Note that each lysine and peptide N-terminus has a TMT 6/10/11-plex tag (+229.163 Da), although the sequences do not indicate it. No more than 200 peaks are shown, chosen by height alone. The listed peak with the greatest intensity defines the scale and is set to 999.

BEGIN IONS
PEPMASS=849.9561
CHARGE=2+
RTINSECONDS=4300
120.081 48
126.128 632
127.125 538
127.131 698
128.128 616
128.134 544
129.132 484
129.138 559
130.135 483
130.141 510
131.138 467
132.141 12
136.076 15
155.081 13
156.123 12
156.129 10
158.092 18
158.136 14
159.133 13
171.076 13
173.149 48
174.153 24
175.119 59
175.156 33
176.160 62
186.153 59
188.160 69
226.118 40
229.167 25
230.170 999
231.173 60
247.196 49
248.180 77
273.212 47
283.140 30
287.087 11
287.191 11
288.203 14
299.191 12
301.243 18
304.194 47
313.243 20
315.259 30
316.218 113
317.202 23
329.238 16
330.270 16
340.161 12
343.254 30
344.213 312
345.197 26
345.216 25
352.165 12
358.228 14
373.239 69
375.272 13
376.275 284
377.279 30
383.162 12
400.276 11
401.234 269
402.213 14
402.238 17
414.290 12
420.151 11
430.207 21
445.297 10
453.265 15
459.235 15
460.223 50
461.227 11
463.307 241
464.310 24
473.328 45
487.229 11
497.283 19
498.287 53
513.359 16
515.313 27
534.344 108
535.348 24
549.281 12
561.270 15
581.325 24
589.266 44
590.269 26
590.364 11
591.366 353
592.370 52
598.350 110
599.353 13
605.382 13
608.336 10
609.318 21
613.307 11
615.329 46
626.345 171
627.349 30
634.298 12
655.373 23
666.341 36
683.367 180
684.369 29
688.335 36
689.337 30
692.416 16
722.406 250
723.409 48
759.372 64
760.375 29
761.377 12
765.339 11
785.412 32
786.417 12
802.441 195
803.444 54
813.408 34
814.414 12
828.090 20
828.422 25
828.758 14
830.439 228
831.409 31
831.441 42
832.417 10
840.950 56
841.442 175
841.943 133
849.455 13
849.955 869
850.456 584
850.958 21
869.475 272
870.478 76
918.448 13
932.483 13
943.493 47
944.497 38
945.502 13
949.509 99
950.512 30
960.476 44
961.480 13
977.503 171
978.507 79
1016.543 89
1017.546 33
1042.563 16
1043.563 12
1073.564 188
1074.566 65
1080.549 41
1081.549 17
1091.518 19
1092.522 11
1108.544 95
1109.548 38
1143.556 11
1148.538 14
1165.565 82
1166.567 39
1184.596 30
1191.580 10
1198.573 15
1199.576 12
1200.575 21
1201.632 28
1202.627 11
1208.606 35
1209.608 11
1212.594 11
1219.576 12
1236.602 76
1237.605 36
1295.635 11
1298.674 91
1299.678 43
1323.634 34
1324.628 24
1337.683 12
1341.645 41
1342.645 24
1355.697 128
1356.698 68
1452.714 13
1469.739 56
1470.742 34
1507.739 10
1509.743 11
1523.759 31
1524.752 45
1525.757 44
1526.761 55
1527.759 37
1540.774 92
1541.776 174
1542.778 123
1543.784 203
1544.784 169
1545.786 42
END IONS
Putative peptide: NGPQGFFMGASK
Confidence: 99%
Runners-up: n/a
Mods: only the fixed ones | Calculated mass: 1697.8965 Da | Error: +0.7 ppm | Bond coverage: 11 of 11 | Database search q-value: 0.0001 | Neutral mass: 1697.898 Da
Fragment matches: 120.081 = imm F, 126.128 = tag reporter, 127.125 = tag reporter, 127.131 = tag reporter, 128.128 = tag reporter, 128.134 = tag reporter, 129.132 = tag reporter, 129.138 = tag reporter, 130.135 = tag reporter, 130.141 = tag reporter, 131.138 = tag reporter, 132.141 = tag reporter iso1, 155.081 = internal GP, 226.118 = internal PQ, 230.170 = cleaved tag, 231.173 = cleaved tag iso1, 283.140 = internal GPQ, 316.218 = a1, 340.161 = internal GPQG, 344.213 = b1, 345.216 = b1 iso1, 352.165 = internal GFF, 373.239 = a2, 376.275 = y1, 377.279 = y1 iso1, 401.234 = b2, 402.238 = b2 iso1, 430.207 = internal PQGF, 445.297 = y2-18, 463.307 = y2, 464.310 = y2 iso1, 498.287 = b3, 534.344 = y3, 535.348 = y3 iso1, 591.366 = y4, 592.370 = y4 iso1, 598.350 = a4, 599.353 = a4 iso1, 608.336 = b4-18, 609.318 = b4-17, 626.345 = b4, 627.349 = b4 iso1, 655.373 = a5, 666.341 = b5-17, 683.367 = b5, 684.369 = b5 iso1, 722.406 = y5, 723.409 = y5 iso1, 802.441 = a6, 803.444 = a6 iso1, 813.408 = b6-17, 814.414 = b6-17 iso1, 830.439 = b6, 831.441 = b6 iso1, 840.950 = precursor-18^2, 841.442 = precursor-17^2, 841.943 = precursor-17^2 iso1, 849.955 = precursor^2, 850.456 = precursor^2 iso1, 850.958 = precursor^2 iso2, 869.475 = y6, 870.478 = y6 iso1, 949.509 = a7, 950.512 = a7 iso1, 960.476 = b7-17, 961.480 = b7-17 iso1, 977.503 = b7, 978.507 = b7 iso1, 1016.543 = y7, 1017.546 = y7 iso1, 1073.564 = y8, 1074.566 = y8 iso1, 1080.549 = a8, 1081.549 = a8 iso1, 1091.518 = b8-17, 1092.522 = b8-17 iso1, 1108.544 = b8, 1109.548 = b8 iso1, 1148.538 = b9-17, 1165.565 = b9, 1166.567 = b9 iso1, 1184.596 = y9-17, 1201.632 = y9, 1202.627 = y9 iso1, 1208.606 = a10, 1209.608 = a10 iso1, 1219.576 = b10-17, 1236.602 = b10, 1237.605 = b10 iso1, 1295.635 = a11, 1298.674 = y10, 1299.678 = y10 iso1, 1323.634 = b11, 1324.628 = b11 iso1, 1337.683 = y11-18, 1355.697 = y11, 1356.698 = y11 iso1

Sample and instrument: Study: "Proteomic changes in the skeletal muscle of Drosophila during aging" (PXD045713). This sample is of Drosophila melanogaster origin. Digest: trypsin. Tandem mass spectra were obtained on Orbitrap Fusion by means of HCD fragmentation.